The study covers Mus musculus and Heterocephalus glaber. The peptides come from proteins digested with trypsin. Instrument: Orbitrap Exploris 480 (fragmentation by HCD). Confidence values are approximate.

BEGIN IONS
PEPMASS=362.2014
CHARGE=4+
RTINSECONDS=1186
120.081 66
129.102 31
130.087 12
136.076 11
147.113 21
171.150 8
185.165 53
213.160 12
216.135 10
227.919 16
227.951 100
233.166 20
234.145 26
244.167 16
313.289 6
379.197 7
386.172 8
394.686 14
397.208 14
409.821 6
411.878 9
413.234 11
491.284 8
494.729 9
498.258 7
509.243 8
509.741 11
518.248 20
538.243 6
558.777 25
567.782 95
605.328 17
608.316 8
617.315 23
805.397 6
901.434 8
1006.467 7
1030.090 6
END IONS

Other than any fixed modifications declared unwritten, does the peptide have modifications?
No, there is none to report.

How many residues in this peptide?
Number of residues: 12.

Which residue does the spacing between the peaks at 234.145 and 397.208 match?
The gap equals 163.063 and corresponds to tyrosine (Y), which has a residue mass of 163.063.

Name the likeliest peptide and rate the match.
VLVVERDHTYSK
Estimated confidence: very strong, 99%
Other candidates: -

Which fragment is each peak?
129.102: y1-H2O, 130.087: y1-NH3, 136.076: Imm-Y, 147.113: y1, 185.165: a2, 213.160: b2, 216.135: y2-H2O, 234.145: y2, 379.197: y3-H2O, 397.208: y3, 411.878: y10(3+), 498.258: y4, 509.243: y8-H2O(2+), 518.248: y8(2+), 558.777: y9-H2O(2+), 567.782: y9(2+), 608.316: y10-H2O(2+), 617.315: y10(2+)

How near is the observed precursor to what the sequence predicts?
Against the calculated m/z of 362.1991, the error is +6.3 ppm.

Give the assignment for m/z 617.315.
m/z: 617.315 | Ion: y10(2+) | Description: the last 10 residues (VVERDHTYSK), charge 2+

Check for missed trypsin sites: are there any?
The sequence shows 1: after R6.